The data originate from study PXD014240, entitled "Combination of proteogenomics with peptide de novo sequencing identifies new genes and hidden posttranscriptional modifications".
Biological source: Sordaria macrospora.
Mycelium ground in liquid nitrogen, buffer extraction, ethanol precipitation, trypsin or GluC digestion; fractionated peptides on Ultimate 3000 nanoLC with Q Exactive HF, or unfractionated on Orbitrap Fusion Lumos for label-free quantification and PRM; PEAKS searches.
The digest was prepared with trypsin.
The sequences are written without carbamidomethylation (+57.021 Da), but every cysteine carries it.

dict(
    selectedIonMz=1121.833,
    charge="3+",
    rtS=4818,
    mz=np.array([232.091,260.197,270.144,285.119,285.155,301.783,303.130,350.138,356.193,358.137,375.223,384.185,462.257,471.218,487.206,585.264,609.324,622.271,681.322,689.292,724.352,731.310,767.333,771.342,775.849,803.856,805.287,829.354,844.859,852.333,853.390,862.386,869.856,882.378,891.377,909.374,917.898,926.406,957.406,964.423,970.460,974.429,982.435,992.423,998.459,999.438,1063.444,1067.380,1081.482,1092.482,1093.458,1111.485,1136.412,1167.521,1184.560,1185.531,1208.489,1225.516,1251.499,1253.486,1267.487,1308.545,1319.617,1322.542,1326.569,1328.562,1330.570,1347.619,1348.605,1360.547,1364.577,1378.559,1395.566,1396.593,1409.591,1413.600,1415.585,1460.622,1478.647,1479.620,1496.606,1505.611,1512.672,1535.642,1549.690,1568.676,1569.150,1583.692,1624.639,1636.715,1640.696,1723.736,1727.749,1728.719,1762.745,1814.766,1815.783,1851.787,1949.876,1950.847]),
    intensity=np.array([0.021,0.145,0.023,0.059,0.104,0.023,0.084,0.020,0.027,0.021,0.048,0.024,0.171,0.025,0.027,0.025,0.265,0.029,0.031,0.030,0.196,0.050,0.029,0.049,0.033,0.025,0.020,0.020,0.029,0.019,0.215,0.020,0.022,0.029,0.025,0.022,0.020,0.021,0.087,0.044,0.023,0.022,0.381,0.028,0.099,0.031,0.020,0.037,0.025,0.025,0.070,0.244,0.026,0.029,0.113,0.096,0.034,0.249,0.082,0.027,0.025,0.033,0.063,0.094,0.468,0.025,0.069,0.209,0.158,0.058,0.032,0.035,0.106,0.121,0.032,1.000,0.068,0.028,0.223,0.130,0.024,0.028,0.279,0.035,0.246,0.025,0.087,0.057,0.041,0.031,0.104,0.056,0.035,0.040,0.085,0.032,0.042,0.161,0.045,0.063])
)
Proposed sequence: NLGANDIYHWYMASSGAVSTNEEEDFSDLK
How sure: 99%
Modifications: none
Molecular formula: C146H211N37O53S
Backbone bonds with an ion: 24 of 29
From protein: Scavenger mRNA decapping enzyme (SMACR_07057, A0A8S8ZF18)
Residues: 69-98
Organism: Sordaria macrospora
Order taken from the database: N1-L2, N5-D6, I7-H9, L29-K30
Peak identities: 1413.600 is y12, 1326.569 is y11, 982.435 is y8, 1512.672 is y13, 609.324 is y5, 1225.516 is y10, 1549.690 is b13, 1111.485 is y9, 1478.647 is b12, 853.390 is y7, 1347.619 is b11, 724.352 is y6, 462.257 is y4, 1851.787 is b17, 260.197 is y2, 1396.593 is y12-NH3, 1184.560 is b10, 1395.566 is y12-H2O, 1640.696 is y15, 285.155 is b3, 998.459 is b9, 1762.745 is b16-H2O, 303.130 is int. STN, 1093.458 is y9-H2O, 1330.570 is b11-NH3, 1950.847 is b18, 1319.617 is a11, 285.119 is int. STN-H2O, 1583.692 is y14, 1723.736 is b15, 731.310 is b12-NH3^2, 375.223 is y3, 964.423 is y8-H2O, 1815.783 is y17 13C, 1727.749 is y16, 1208.489 is y10-NH3, 1308.545 is y11-H2O, 1814.766 is y17, 681.322 is b7-NH3, 1636.715 is b14, 1167.521 is b10-NH3, 882.378 is b16-NH3^2, 1460.622 is b12-H2O, 487.206 is int. YHW, 356.193 is b4, 1568.676 is y28^2, 585.264 is b6, 1081.482 is y20-H2O^2, 926.406 is b17^2, 358.137 is int. GAND, 232.091 is int. SSG, 862.386 is b15^2, 917.898 is b17-NH3^2